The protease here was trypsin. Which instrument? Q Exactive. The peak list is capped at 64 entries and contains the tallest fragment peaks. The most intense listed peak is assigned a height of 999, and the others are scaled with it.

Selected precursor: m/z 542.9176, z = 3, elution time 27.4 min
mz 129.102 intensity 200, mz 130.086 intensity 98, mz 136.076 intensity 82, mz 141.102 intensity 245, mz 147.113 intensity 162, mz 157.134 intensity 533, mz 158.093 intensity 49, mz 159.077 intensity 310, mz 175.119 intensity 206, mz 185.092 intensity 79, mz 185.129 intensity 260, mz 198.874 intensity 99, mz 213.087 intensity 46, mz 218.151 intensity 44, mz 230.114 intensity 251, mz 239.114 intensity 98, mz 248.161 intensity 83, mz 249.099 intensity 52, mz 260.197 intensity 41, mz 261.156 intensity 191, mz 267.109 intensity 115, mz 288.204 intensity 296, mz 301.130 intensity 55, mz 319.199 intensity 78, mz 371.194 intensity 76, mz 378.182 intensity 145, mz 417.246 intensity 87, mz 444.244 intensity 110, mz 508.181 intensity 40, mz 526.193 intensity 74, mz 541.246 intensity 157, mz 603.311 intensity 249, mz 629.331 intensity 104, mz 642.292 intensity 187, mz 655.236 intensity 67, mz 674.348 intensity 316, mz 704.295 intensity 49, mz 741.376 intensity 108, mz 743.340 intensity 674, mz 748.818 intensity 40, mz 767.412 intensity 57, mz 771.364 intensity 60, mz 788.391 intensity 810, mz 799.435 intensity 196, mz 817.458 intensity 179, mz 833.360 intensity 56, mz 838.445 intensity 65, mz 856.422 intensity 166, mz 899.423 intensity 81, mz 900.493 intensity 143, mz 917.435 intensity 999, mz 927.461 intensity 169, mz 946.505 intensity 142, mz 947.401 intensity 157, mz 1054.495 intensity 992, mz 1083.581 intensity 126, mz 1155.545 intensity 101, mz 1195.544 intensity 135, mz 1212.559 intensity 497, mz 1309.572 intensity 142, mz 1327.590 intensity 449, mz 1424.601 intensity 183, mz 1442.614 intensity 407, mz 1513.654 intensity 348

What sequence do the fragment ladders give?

Since the precursor at m/z 542.9176 has charge 3+, its neutral mass is 1625.731 Da.

y ions, from the C-terminus, starting at water plus a proton (19.018):
y1 175.119: +156.101 = R
y2 288.204: +113.085 = L/I
y3 417.246: +129.042 = E
y ion 603.311: +186.065 = a gap that fits W, or A + D, or E + G (order open)
y ion 674.348: +71.037 = A
y ion 788.391: +114.043 = N
y ion 917.435: +129.044 = E
y ion 1054.495: +137.060 = H
y ion 1155.545: +101.050 = T
y ion 1212.559: +57.014 = G
y ion 1327.590: +115.031 = D
y ion 1442.614: +115.024 = D
y ion 1513.654: +71.040 = A
Step from the final y ion to the whole peptide (MH+): 113.08 = L/I

Sequence with mass gaps: LADDGTHENA[gap 186.065]ELR. Leu and Ile weigh the same, so both are written L.

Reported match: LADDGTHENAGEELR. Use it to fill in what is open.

186.065 = GE (calculated 186.064)
The peptide's calculated mass is 1625.728 Da.

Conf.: 0.99
Peak identities: 175.119 = y1, 288.204 = y2, 417.246 = y3, 603.311 = y5, 674.348 = y6, 788.391 = y7, 917.435 = y8, 1054.495 = y9, 1155.545 = y10, 1212.559 = y11, 1327.590 = y12, 1442.614 = y13, 1513.654 = y14, 185.129 = b2, 158.093 = y1-NH3, 771.364 = y7-NH3, 899.423 = y8-H2O, 1195.544 = y11-NH3, 1309.572 = y12-H2O, 1424.601 = y13-H2O, 748.818 = y14-NH3^2, 157.134 = a2, 159.077 = internal-GT, 239.114 = internal-TH, 249.099 = internal-HE-H2O, 267.109 = internal-HE